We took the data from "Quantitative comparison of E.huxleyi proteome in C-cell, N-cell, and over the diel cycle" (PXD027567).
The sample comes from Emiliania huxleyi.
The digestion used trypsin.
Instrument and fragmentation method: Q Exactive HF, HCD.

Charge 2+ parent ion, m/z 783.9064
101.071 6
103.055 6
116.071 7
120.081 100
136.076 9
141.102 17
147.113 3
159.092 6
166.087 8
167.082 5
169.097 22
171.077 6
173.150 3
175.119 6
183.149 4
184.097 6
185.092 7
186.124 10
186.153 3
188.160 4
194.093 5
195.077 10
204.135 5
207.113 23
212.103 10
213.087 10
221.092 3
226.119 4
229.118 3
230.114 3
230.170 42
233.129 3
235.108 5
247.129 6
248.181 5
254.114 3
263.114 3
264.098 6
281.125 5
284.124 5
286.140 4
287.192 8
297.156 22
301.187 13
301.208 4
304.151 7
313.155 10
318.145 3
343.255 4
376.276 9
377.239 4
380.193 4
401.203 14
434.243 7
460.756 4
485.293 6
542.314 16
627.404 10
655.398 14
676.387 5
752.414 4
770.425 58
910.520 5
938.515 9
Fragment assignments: 120.08 (imm F) | 770.43 (b6) | 230.17 (whole tag) | 297.16 (int(PAQ)) | 542.31 (b4) | 655.40 (b5) | 627.40 (a5) | 313.16 (y2) | 938.52 (b8) | 166.09 (y1) | 287.19 (b1) | 101.07 (imm Q) | 485.29 (b3) | 284.12 (int(DPA)) | 910.52 (a8) | 286.14 (int(GLD)) | 752.41 (b6-18)
Call: [TMT6plex]-GPTGLDPAQTSFF 99%
Chemical formula: C69[13C]4H108N15[15N]O22 | Monoisotopic mass: 1565.7929 Da | Error: +3.4 ppm | Explained intensity: 51% | Bonds covered: 8 of 12 | Source protein: 60S acidic ribosomal protein P0 (EMIHUDRAFT_456254, R1D864) | Species: Emiliania huxleyi | Specificity: one end was not made by the enzyme